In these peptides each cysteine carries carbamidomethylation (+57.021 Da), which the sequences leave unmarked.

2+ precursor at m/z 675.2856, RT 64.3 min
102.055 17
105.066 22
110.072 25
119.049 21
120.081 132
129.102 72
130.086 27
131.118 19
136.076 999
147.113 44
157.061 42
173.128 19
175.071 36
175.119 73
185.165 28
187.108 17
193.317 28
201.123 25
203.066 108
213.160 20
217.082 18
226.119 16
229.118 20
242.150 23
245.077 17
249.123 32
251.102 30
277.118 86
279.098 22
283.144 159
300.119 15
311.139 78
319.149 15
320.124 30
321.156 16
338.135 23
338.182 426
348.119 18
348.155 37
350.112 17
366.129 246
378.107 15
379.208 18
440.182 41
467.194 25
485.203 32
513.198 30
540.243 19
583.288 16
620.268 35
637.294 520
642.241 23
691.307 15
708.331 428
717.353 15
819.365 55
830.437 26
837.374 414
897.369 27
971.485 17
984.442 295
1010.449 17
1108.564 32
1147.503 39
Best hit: SDYFQ(+0.98)APSDYR
ID confidence: confident
Modifications: deamidation on Q5
Molecular formula: C60H80N14O22
Calculated monoisotopic mass: 1348.5572 Da
Precursor mass error: -0.4 ppm
Intensity explained: 86%
Cleavages seen: 9 of 10
Measured neutral mass: 1348.557 Da
Assignments: {"120.08": "F immonium", "136.08": "Y immonium", "175.07": "a2", "175.12": "y1", "203.07": "b2", "249.12": "int FQ(+0.98)-CO", "251.10": "int DY-CO", "277.12": "int FQ(+0.98)", "279.10": "int DY", "283.14": "int YF-CO", "300.12": "int PSD", "311.14": "int YF", "319.15": "y5++", "321.16": "y2-NH3", "338.14": "a3", "338.18": "y2", "348.12": "b3-H2O", "348.16": "int FQ(+0.98)A", "366.13": "b3", "440.18": "int YFQ(+0.98)", "485.20": "a4", "513.20": "b4", "540.24": "y4", "620.27": "y5-NH3", "637.29": "y5", "642.24": "b5", "691.31": "y6-NH3", "708.33": "y6", "819.37": "y7-H2O", "837.37": "y7", "897.37": "b8", "984.44": "y8", "1147.50": "y9"}

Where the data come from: The sample was prepared from Homo sapiens. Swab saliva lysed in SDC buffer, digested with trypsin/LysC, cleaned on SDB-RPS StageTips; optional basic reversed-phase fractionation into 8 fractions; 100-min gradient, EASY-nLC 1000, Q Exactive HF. Precursors were fragmented using HCD.